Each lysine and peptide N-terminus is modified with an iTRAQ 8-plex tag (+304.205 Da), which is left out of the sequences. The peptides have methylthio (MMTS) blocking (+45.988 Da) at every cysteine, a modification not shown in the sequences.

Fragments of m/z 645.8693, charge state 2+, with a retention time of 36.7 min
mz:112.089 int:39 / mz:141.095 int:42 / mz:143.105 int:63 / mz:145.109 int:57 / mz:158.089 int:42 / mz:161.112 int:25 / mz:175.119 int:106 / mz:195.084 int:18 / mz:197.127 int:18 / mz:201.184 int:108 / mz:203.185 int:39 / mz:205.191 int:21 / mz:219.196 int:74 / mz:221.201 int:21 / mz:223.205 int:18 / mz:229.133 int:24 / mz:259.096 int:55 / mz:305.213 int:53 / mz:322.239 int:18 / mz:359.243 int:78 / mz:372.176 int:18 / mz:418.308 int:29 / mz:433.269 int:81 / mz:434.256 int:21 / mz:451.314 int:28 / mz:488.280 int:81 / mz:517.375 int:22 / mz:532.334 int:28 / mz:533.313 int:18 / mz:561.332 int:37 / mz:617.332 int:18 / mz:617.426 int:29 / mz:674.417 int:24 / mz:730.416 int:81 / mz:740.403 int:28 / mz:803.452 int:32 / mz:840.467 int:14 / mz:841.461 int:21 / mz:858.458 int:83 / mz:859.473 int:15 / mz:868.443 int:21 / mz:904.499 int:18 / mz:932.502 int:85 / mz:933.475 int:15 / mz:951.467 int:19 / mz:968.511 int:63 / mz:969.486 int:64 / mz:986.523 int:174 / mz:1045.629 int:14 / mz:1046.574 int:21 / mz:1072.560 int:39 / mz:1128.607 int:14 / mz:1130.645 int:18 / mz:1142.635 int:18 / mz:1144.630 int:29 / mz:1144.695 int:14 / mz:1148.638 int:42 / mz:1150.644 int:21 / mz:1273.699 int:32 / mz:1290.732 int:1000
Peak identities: 1290.732 -> precursor; 175.119 -> y1; 932.502 -> b5; 858.458 -> y7; 730.416 -> y6; 433.269 -> b1; 488.280 -> y4; 359.243 -> y3; 305.213 -> cleaved tag; 561.332 -> b2; 803.452 -> b4; 229.133 -> y2-NH3; 674.417 -> b3; 372.176 -> LEE internal; 617.332 -> y5; 840.467 -> y7-H2O
First choice: QQLEELAR
Reliability: 99%
Close rivals: none
Mods: only the fixed ones
Molecular formula: C48[13C]7H95N16[15N]O18
Precursor error: -0.4 ppm
Explained intensity: 54%
Cleavages seen: 6 of 7
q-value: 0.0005
Observed mass: 1289.724 Da

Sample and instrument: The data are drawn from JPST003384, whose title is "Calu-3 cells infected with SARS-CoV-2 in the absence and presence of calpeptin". Taxon: Homo sapiens. Recorded for this sample: strain: Calu-3; material: cells. For digestion, trypsin was used. Instrument for these spectra: TripleTOF 5600.